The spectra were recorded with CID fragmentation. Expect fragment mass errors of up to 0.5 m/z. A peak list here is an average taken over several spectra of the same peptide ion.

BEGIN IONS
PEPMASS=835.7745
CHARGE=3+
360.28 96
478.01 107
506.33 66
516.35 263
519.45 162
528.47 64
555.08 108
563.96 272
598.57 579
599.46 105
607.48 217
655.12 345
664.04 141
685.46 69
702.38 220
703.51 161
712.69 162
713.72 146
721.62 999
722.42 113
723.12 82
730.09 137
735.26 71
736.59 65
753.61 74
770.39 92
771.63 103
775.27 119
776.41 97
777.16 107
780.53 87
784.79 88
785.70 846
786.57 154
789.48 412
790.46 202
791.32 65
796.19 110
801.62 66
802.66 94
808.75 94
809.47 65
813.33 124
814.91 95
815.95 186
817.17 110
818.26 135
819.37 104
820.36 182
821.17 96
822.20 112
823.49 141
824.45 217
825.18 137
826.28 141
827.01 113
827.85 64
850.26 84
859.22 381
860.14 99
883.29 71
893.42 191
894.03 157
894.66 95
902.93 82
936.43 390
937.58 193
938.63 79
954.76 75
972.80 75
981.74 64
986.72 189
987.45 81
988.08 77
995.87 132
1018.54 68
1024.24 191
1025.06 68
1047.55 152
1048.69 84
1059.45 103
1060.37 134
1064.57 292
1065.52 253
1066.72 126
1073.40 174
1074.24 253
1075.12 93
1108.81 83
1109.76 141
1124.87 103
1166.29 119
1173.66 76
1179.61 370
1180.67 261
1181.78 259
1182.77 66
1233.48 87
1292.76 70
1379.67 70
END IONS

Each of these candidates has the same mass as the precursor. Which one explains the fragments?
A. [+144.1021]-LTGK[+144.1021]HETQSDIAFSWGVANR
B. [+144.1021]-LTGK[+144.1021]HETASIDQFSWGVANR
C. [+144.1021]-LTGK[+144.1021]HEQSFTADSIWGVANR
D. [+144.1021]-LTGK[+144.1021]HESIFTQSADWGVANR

B, [+144.1021]-LTGK[+144.1021]HETASIDQFSWGVANR.

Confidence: high, 99%
Annotation:
b(11)^2+: 721.62
b(12)^2+: 785.70
y(7): 789.48
y(8): 936.43
b(13)^2+: 859.22
y(10): 1179.61
b(10)-18^2+: 655.12
y(9): 1064.57
b(8)^2+: 563.96
y(5): 516.35
y(10) isotope: 1180.67
y(18)^2+: 1074.24
y(6): 702.38
b(9)^2+: 607.48
y(7) isotope: 790.46
b(16)^2+: 1024.24
b(15)-18^2+: 986.72
y(9)-17: 1047.55
b(10)^2+: 664.04
b(19)^2+: 1166.29
b(6)^2+: 478.01
y(19)^2+: 1124.87
y(3): 360.28
y(9)-17 isotope: 1048.69
b(6): 954.76
y(12): 1379.67
y(11): 1292.76
y(6)-17: 685.46
b(7)^2+: 528.47